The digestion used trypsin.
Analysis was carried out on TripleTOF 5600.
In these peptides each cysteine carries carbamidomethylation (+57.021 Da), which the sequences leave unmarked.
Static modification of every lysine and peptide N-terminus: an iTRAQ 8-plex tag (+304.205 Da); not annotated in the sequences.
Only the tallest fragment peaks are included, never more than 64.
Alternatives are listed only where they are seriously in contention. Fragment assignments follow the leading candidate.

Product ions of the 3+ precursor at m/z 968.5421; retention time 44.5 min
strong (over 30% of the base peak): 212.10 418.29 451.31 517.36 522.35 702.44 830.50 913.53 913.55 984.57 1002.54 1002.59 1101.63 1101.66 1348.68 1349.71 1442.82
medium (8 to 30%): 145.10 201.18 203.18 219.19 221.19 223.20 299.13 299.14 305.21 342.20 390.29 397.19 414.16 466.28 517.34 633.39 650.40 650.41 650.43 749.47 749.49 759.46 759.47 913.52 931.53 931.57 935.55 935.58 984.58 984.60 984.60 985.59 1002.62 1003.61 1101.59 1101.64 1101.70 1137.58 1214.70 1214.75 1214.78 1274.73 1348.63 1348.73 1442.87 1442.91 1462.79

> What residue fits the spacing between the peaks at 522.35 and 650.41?
The gap amounts to 128.06; the matching residue is glutamine (Q) at residue mass 128.06.

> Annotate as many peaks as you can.
internal PN 212.10, intact tag 305.21, a(1)+ 390.29, internal PNSD 414.16, b(1)+ 418.29, y(1)+ 451.31, b(2)+ 517.36, y(2)+ 522.35, y(3)-NH3+ 633.39, y(3)+ 650.41, b(4)+ 702.44, y(4)+ 749.49, b(5)+ 759.46, b(6)+ 830.50, b(7)-H2O+ 913.55, b(7)+ 931.57, y(6)+ 935.55, b(8)-H2O+ 984.58, b(8)+ 1002.59, y(19)++ 1101.59, b(9)+ 1101.66, y(8)+ 1137.58, b(10)+ 1214.75, y(10)+ 1348.68, b(12)+ 1442.87

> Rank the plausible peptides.
1. LVGQGATAVLLDLPNSDGEVQAK (99%)

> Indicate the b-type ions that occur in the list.
b1, b2, b4, b5, b6, b7, b8, b9, b10 and b12.

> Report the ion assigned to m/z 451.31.
The peak at m/z 451.31 comes from y(1)+, that is, the last residue (K), charge 1+.